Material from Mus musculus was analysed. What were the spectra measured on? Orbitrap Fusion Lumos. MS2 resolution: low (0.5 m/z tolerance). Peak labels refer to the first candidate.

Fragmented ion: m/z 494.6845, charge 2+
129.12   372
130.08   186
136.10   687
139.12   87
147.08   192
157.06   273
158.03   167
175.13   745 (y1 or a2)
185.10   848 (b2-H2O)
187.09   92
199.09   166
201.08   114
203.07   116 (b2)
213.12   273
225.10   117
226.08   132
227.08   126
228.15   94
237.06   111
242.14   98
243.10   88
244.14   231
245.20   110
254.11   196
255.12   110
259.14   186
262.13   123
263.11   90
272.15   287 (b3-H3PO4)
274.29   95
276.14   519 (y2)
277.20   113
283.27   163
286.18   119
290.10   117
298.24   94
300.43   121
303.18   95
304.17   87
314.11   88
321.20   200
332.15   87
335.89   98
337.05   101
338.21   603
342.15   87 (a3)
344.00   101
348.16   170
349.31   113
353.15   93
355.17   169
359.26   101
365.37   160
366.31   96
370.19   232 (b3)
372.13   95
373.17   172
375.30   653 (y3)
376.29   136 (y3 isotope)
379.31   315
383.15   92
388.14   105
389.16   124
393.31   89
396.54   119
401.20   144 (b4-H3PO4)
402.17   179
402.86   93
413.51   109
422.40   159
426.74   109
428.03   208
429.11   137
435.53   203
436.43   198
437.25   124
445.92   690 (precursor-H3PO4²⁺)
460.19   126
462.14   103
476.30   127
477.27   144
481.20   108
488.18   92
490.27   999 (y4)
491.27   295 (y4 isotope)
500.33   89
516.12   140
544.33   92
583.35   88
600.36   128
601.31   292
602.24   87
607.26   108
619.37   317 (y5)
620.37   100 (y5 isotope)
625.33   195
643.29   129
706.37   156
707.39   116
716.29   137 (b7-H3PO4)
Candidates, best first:
* SDS(+79.97)EDVTR: moderate
* S(+79.97)DSEDVTR: very low
The site of the modification is ambiguous.
Protein's organism: Mus musculus